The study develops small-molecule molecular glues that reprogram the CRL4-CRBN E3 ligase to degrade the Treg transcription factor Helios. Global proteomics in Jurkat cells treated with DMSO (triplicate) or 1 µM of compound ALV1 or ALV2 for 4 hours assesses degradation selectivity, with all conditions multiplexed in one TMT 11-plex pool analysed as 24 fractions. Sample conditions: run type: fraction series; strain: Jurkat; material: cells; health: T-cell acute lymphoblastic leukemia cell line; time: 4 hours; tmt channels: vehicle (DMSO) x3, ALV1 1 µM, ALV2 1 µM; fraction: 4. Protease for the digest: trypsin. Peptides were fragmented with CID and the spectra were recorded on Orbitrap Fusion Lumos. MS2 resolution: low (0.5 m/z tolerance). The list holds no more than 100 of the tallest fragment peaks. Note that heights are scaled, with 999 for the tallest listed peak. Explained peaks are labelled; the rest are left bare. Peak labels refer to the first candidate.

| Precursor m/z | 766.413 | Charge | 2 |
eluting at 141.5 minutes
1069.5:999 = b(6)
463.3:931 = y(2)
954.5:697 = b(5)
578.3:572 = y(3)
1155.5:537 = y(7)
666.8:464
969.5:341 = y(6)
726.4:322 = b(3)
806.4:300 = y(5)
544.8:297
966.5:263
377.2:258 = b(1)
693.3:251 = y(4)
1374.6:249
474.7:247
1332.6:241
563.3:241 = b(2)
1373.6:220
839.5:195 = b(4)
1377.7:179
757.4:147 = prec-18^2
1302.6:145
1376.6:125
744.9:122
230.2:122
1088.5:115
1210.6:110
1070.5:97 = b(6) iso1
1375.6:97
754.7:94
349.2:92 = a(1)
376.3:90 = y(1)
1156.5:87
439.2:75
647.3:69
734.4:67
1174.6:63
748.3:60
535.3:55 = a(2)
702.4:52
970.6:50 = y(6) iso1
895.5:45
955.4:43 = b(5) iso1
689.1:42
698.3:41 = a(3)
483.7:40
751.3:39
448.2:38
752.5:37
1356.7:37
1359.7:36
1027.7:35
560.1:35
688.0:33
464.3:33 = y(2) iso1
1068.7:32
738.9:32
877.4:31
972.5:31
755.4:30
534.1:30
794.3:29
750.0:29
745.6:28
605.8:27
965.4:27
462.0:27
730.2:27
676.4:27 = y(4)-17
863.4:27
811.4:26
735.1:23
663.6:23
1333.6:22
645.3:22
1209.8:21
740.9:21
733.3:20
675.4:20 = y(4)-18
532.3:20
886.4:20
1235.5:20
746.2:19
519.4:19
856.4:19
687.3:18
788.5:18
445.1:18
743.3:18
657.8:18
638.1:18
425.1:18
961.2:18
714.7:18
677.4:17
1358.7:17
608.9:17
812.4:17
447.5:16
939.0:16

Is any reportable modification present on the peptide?
Yes, it carries a TMT 6/10/11-plex tag on the N-terminus and a TMT 6/10/11-plex tag on K8.

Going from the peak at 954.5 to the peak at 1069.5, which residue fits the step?
A difference of 115.0 is observed; it matches aspartate (D), residue mass 115.0.

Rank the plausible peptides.
(tmt)-FWYLDDSK(tmt)
Match confidence: 99%

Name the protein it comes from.
Mitogen-activated protein kinase-binding protein 1 (MAPKBP1, O60336), residues 202 to 209.

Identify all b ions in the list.
b1, b2, b3, b4, b5 and b6.

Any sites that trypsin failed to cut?
Zero.

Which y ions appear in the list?
y1, y2, y3, y4, y5, y6 and y7.